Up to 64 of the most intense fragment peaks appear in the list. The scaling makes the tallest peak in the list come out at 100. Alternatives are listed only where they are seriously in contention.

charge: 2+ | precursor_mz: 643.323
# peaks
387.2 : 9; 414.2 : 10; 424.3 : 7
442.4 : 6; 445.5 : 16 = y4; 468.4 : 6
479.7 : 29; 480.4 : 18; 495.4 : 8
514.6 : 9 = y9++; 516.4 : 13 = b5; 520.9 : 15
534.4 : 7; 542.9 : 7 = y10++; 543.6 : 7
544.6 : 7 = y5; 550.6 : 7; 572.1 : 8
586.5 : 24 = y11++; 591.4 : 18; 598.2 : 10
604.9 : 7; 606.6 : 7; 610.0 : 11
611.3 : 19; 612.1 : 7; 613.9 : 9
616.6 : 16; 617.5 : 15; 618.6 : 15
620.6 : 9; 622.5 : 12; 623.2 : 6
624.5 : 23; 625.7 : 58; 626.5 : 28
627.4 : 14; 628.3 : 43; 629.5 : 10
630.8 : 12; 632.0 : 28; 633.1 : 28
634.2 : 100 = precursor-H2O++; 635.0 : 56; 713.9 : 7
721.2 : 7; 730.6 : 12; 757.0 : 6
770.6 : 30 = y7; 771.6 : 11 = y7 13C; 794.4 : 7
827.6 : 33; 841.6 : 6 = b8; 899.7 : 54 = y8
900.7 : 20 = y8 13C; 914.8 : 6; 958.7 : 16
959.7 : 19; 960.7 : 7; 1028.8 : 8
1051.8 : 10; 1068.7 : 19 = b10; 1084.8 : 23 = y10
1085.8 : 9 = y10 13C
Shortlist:
- NSGQEEPVNIAK	0.99
Mods: none
Calculated monoisotopic mass: 1284.6310 Da

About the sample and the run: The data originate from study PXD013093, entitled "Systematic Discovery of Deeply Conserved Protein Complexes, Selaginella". Sample species: Selaginella moellendorffii. Conditions of this sample: run type: fraction series; material: green tissue; extract: native protein extract, size exclusion chromatography; fraction: SEC fraction 04. Cleavage enzyme: trypsin. Run on Orbitrap Fusion Lumos. Fragment masses are of low resolution, good to about 0.5 m/z.